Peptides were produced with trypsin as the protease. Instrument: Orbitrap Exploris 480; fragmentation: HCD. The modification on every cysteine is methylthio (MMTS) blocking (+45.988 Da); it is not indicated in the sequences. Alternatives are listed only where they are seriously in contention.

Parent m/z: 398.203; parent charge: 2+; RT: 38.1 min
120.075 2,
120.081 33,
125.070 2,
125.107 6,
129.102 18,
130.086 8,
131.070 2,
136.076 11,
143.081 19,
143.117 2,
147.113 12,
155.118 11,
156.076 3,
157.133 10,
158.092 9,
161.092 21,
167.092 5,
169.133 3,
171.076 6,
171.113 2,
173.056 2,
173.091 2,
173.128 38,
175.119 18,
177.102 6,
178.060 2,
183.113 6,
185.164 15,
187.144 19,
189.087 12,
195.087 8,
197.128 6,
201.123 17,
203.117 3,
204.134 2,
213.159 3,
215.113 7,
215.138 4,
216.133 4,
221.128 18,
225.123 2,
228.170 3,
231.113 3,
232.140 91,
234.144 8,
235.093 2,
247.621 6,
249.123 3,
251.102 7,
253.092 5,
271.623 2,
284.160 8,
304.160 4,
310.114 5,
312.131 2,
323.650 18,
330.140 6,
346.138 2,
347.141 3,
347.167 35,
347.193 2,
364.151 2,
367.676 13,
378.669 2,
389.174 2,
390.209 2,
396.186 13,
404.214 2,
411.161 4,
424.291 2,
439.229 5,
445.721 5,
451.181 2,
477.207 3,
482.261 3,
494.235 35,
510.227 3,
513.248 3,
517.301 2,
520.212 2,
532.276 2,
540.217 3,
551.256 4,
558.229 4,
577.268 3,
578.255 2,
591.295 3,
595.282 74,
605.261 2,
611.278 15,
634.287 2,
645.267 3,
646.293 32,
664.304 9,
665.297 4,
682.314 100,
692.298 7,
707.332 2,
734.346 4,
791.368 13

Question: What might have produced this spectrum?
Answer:
1) LSTFDGR - 99%

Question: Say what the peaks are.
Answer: 120.081 is immonium F | 158.092 is y1-NH3 | 161.092 is int. ST-CO | 171.076 is int. ST-H2O | 173.056 is int. DG | 173.128 is a2 | 175.119 is y1 | 183.113 is b2-H2O | 189.087 is int. ST | 201.123 is b2 | 215.113 is y2-NH3 | 221.128 is int. TF-CO | 231.113 is int. TF-H2O | 232.140 is y2 | 247.621 is y4(2+) | 249.123 is int. TF | 284.160 is b3-H2O | 330.140 is y3-NH3 | 346.138 is int. TFD-H2O | 347.167 is y3 | 364.151 is int. TFD | 451.181 is int. STFD | 477.207 is y4-NH3 | 494.235 is y4 | 577.268 is y5-H2O | 578.255 is y5-NH3 | 595.282 is y5 | 664.304 is y6-H2O | 682.314 is y6

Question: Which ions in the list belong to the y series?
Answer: y1, y2, y3, y4, y5 and y6.

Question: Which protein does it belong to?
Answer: Proton pump-interactor 1 (AXG93_4280s1100, A0A176WN40), residues 470 to 476.

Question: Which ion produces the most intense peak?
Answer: Peak m/z 682.314 -> y6: the last 6 residues (STFDGR), charge 1+.